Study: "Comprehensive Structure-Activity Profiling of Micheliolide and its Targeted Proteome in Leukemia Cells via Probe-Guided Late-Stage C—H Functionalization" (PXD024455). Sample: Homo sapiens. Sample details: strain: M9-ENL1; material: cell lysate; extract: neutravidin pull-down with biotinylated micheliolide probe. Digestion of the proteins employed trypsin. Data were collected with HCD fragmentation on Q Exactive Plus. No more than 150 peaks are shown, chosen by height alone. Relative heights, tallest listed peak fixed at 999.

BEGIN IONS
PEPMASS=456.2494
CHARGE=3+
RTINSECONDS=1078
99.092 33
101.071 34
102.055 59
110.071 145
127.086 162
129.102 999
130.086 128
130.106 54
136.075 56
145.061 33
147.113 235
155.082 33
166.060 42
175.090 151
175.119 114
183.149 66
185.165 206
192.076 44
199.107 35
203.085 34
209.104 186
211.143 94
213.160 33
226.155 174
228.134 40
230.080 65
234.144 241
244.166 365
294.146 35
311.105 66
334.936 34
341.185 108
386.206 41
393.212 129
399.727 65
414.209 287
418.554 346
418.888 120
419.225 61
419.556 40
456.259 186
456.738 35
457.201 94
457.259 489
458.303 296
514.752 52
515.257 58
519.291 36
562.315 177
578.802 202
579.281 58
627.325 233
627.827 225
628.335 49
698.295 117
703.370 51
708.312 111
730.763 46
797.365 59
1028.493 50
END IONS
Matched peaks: imm E = 102.055, imm H = 110.071, y(1)-H2O = 129.102, y(1)-NH3 = 130.086, y(1)-H2O M+1 = 130.106, y(1) = 147.113, a(2) = 183.149, b(2) = 211.143, y(2) = 234.144, y(6)-H2O²⁺ = 341.185, y(7)²⁺ = 399.727, y(11)³⁺ = 418.554, y(11)³⁺ M+1 = 418.888, y(11)³⁺ M+2 = 419.225, y(11)³⁺ M+3 = 419.556, y(9)²⁺ = 514.752, y(9)²⁺ M+1 = 515.257, y(5) = 562.315, y(10)²⁺ = 578.802, y(11)²⁺ = 627.325, y(11)²⁺ M+1 = 627.827, y(9) = 1028.493
Candidate: LPKDDVHAKESK 99%
Modified residues: none | Molecular formula: C59H99N17O20 | Explained intensity: 48% | Cleavages seen: 7 of 11 | Residues the ladder does not order: V6-H7, A8-E10